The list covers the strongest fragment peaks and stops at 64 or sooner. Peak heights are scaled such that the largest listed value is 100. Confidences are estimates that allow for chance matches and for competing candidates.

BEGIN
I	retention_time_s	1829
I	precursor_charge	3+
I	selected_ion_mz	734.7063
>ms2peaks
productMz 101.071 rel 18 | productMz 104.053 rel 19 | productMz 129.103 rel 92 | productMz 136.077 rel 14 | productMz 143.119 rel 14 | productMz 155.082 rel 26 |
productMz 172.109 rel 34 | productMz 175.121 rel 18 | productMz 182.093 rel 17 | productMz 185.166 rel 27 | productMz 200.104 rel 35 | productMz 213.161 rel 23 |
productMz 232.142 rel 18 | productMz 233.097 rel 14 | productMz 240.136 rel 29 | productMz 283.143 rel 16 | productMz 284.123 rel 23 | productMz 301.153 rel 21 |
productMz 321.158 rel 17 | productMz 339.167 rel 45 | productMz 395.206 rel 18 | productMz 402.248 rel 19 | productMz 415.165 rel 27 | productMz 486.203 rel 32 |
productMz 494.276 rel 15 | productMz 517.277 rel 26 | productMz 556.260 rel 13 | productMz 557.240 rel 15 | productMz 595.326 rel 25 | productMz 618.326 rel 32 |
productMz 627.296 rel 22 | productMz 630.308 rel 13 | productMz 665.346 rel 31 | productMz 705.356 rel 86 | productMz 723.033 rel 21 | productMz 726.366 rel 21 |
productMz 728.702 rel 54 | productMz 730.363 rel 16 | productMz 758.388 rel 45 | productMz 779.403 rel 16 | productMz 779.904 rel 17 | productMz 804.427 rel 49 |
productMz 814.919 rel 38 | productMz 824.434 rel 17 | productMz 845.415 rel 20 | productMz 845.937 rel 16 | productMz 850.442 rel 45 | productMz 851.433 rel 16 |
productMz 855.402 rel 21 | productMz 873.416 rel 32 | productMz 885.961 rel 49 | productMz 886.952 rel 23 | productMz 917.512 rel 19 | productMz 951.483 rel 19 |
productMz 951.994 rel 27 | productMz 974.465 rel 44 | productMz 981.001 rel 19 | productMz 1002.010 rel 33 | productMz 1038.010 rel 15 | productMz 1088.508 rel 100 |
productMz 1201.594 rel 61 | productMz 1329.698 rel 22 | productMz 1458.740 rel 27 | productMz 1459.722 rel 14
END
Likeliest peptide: QATMAAAVEKINTDYTVYGR
Estimated probability: 99%
Modified residues: none
Monoisotopic mass: 2201.0787 Da
Mass error: +8.3 ppm
Bonds covered: 18 of 19
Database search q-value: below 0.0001
Source protein: OmpA-like domain-containing protein (C3Y92_01590, A0A4V0YQE3)
Neutral mass: 2201.097 Da
Matched peaks:
y1 175.121
y2 232.142
y3 395.206
y4 494.276
y5 595.326
y6 758.388
y8 974.465
y9 1088.508
y10 1201.594
y12 1458.740
y13²⁺ 779.403
y14²⁺ 814.919
y15²⁺ 850.442
y16²⁺ 885.961
y17²⁺ 951.483
y18²⁺ 1002.010
b2 200.104
b3 301.153
b9 873.416
b13 1329.698
b13²⁺ 665.346
b2-H2O 182.093
b3-H2O 283.143
b3-NH3 284.123
b4-NH3 415.165
b5-NH3 486.203
b6-H2O 556.260
b6-NH3 557.240
b7-H2O 627.296
b8-H2O 726.366
b9-H2O 855.402
a1 101.071
a2 172.109
prec-H2O³⁺ 728.702
internal TM 233.097
imm. M 104.053
imm. Y 136.077
y13²⁺ isotope 779.904
Probably mixed in: LVTPEGKPVSVVALKEGDTVLVSTDVAGR (4+, m/z 734.92): b2 213.161, y4 402.248, y5 517.277, y6 618.326, y7 705.356, y8 804.427, y9 917.512

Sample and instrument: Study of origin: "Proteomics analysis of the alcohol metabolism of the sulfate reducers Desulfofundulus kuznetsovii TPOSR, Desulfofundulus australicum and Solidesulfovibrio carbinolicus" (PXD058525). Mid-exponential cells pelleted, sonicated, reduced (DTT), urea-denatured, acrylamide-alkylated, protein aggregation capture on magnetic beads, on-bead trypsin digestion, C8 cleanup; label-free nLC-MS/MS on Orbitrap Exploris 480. Sample conditions: material: cells; genotype: wild type; treatment: electron donor: methanol; dose: 20 mM; medium: sulfate basal medium with cobalt and vitamin B12; time: mid-exponential phase. Protein cleavage by trypsin. Measured on Orbitrap Exploris 480 (HCD).